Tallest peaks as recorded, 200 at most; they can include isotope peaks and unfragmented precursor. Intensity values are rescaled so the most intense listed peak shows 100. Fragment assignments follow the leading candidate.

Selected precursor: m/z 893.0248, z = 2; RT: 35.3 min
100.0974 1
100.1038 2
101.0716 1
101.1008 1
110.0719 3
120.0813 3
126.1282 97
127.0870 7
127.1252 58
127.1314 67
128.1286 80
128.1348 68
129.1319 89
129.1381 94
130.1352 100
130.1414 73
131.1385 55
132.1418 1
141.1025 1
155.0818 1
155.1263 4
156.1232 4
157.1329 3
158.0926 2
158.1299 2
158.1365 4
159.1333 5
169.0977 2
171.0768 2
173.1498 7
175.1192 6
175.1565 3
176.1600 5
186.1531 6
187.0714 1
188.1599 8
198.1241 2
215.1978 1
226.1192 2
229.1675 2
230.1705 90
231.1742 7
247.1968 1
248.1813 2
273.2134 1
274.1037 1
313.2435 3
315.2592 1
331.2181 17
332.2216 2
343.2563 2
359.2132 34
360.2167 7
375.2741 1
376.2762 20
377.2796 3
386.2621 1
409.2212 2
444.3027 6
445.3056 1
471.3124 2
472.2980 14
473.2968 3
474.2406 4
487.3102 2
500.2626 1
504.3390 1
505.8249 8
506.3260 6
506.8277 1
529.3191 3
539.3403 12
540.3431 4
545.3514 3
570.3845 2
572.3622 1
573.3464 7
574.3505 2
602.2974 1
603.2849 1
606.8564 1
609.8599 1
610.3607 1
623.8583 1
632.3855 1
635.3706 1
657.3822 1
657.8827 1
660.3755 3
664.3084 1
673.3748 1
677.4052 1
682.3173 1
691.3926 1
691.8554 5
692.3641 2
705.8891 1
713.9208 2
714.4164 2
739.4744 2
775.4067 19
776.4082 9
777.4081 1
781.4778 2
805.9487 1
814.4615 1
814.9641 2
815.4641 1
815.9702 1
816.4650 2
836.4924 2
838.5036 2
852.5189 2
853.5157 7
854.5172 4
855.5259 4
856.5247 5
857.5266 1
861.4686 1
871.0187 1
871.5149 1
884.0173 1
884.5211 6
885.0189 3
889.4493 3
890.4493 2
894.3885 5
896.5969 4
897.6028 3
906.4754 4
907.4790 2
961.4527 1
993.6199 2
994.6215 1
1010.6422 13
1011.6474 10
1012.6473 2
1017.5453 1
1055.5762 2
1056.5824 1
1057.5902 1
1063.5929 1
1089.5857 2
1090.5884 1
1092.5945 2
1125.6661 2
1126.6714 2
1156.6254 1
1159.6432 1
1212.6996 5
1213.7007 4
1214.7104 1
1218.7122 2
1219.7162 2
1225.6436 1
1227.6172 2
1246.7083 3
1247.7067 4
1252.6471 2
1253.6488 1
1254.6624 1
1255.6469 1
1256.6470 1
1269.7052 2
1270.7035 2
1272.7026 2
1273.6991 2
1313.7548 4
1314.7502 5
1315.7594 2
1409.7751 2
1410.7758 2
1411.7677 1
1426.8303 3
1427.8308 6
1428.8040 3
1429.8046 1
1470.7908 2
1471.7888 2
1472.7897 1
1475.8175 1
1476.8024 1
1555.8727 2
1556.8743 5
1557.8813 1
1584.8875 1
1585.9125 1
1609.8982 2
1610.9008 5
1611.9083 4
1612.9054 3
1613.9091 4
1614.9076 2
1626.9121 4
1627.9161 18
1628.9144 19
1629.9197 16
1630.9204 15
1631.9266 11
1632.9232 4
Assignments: reporter ion = 126.1282, reporter ion = 127.1252, reporter ion = 127.1314, reporter ion = 128.1286, reporter ion = 128.1348, reporter ion = 129.1319, reporter ion = 129.1381, reporter ion = 130.1352, reporter ion = 130.1414, reporter ion = 131.1385, reporter ion isotope = 132.1418, whole tag = 230.1705, whole tag isotope = 231.1742, a1 = 331.2181, a1 isotope = 332.2216, b1 = 359.2132, b1 isotope = 360.2167, y1 = 376.2762, y1 isotope = 377.2796, a2 = 444.3027, a2 isotope = 445.3056, b2 = 472.2980, b2 isotope = 473.2968, y4^2+ = 505.8249, y4^2+ isotope = 506.3260, y4^2+ 2nd isotope = 506.8277, y2 = 539.3403, y2 isotope = 540.3431, a3 = 545.3514, b3 = 573.3464, b3 isotope = 574.3505, y6^2+ = 606.8564, b7^2+ = 623.8583, a4 = 632.3855, internal-NK(+229.16)Y = 635.3706, y7^2+ = 657.3822, y7^2+ isotope = 657.8827, b4 = 660.3755, y8^2+ = 713.9208, y8^2+ isotope = 714.4164, b5 = 775.4067, b5 isotope = 776.4082, b5 2nd isotope = 777.4081, precursor-H2O^2+ = 884.0173, b6 = 889.4493, b6 isotope = 890.4493, y3 = 896.5969, y3 isotope = 897.6028, y4-NH3 = 993.6199, y4-NH3 isotope = 994.6215, y4 = 1010.6422, y4 isotope = 1011.6474, y4 2nd isotope = 1012.6473, y5 = 1125.6661, y5 isotope = 1126.6714, y6 = 1212.6996, y6 isotope = 1213.7007, y6 2nd isotope = 1214.7104, a7 = 1218.7122, a7 isotope = 1219.7162, b7 = 1246.7083, b7 isotope = 1247.7067, y7 = 1313.7548, y7 isotope = 1314.7502, y7 2nd isotope = 1315.7594, b8 = 1409.7751, b8 isotope = 1410.7758, b8 2nd isotope = 1411.7677, y8 = 1426.8303
Possible identities:
1) (+229.16)-ELTSDNK(+229.16)YK(+229.16), probability 99%
Modifications: a TMT 6/10/11-plex tag on the N-terminus, a TMT 6/10/11-plex tag on K7 and a TMT 6/10/11-plex tag on K9
Formula: C71[13C]12H136N15[15N]3O24
Monoisotopic mass: 1784.0288 Da
Explained intensity: 77%
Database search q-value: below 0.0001
Neutral mass: 1784.035 Da
Stretches of unproven order: none

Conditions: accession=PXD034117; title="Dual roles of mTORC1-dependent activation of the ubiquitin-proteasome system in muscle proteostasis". The sample was prepared from Mus musculus. Peptides were generated by digestion with trypsin. Note that the instrument was Q Exactive HF.